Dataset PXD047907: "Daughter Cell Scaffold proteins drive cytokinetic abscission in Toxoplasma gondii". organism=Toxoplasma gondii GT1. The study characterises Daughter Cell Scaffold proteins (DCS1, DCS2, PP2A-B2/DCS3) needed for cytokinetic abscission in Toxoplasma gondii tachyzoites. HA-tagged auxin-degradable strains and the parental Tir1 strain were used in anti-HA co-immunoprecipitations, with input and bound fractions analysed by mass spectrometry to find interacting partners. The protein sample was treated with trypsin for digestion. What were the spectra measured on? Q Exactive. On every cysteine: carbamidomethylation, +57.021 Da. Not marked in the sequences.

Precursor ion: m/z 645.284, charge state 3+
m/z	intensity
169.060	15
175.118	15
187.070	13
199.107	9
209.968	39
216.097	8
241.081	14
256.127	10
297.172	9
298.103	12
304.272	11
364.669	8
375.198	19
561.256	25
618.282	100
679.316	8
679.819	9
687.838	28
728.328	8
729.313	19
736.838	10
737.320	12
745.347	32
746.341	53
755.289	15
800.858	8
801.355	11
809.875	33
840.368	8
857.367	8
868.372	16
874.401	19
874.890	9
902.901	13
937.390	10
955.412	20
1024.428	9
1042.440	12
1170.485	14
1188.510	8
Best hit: EGEEDGRLSSQQGGEAER, probability 0.99
PTMs: none
Formula: C74H120N26O35
Explained intensity: 80%
Species: Toxoplasma gondii
Order not shown by the fragments: G6-S10, G14-E15, A16-E17
Interpreted peaks: y6 at 618.28, y7 at 746.34, y15^2 at 809.88, y14^2 at 745.35, y13^2 at 687.84, y5 at 561.26, b9-18 at 955.41, y8 at 874.40, y3 at 375.20, y7-17 at 729.31, b8-18 at 868.37, b2-18 at 169.06, y1 at 175.12, b7-18 at 755.29, b11-18 at 1170.49, b2 at 187.07, y17^2 at 902.90, b10-18 at 1042.44, b3-18 at 298.10, y15-17^2 at 801.36, y14-17^2 at 736.84, y13-17^2 13C at 679.82, internal-SQ at 216.10, y13-17^2 at 679.32, y7-18 at 728.33, y8-17 at 857.37, b11 at 1188.51, y7-18^2 at 364.67, y15-18^2 at 800.86